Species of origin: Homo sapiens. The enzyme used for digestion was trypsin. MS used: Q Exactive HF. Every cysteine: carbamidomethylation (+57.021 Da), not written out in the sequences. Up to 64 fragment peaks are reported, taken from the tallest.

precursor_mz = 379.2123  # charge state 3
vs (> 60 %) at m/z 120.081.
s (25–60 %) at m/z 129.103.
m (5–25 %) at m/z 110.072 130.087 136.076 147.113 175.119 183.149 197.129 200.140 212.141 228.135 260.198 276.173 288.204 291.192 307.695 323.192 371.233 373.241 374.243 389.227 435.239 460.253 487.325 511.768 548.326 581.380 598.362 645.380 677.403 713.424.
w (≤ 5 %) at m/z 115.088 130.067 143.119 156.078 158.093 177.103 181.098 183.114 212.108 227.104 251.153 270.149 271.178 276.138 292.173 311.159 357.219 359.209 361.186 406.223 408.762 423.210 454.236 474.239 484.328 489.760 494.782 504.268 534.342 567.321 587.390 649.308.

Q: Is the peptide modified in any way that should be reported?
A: Yes, oxidation on M3.

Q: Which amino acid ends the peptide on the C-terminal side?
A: That is lysine (K).

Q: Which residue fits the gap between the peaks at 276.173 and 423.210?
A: The two peaks differ by 147.037; this matches methionine (M) with oxidation, residue mass 147.035.

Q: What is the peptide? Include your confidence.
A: FKM[Oxidation]PEINIK 99%

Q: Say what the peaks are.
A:
- y1, 147.113
- y2, 260.198
- y3, 374.243
- y4, 487.325
- y6, 713.424
- y6 2+, 357.219
- y8 2+, 494.782
- b2, 276.173
- b3, 423.210
- b3 2+, 212.108
- b5, 649.308
- y1-H2O, 129.103
- y1-NH3, 130.087
- y5-H2O, 598.362
- b3-CH4SO, 359.209
- internal PEIN, 454.236
- internal PEINI, 567.321
- imm(F), 120.081

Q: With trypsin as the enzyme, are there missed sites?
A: Yes; the enzyme missed 1, after K2.